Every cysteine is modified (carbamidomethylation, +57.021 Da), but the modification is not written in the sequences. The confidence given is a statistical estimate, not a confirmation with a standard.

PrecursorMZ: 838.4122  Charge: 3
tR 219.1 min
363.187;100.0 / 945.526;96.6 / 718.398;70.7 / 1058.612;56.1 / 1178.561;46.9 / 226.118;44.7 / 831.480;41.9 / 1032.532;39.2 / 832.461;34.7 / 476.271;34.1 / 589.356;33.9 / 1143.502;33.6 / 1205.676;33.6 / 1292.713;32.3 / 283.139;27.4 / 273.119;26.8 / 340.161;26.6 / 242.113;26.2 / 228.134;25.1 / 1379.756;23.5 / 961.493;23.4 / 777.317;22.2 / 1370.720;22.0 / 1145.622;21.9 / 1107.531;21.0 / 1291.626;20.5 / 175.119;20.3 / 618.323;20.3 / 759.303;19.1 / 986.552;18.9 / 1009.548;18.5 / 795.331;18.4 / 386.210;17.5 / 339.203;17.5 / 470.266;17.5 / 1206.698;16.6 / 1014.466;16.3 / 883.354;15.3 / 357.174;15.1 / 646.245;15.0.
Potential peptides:
#1 GTTSGPMYGPGQSSFLNIELISEK	90%
Chemical formula: C110H173N27O38S | Protein match: Dihydropyrimidine dehydrogenase [NADP(+)] (DPYD, Q12882) | Residues: 593-616 | Taxon: Homo sapiens | Neutral mass: 2512.215 Da | Residues whose order the peaks leave open: G1-Y8, G9-S13, S22-K24
Peak labels: 363.187 y3; 476.271 y4; 589.356 y5; 718.398 y6; 831.480 y7; 945.526 y8; 1058.612 y9; 1205.676 y10; 1292.713 y11; 795.331 b8; 242.113 b3-H2O; 777.317 b8-H2O; 228.134 int. LN; 273.119 int. GQS; 283.139 int. PGQ; 340.161 int. GPGQ; 357.174 int. NIE

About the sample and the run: Sample: Homo sapiens. The sample: material: high-grade serous ovarian tumour tissue; clinical group: high-grade serous ovarian cancer. Proteins were cut into peptides with trypsin. Fragmentation technique: HCD.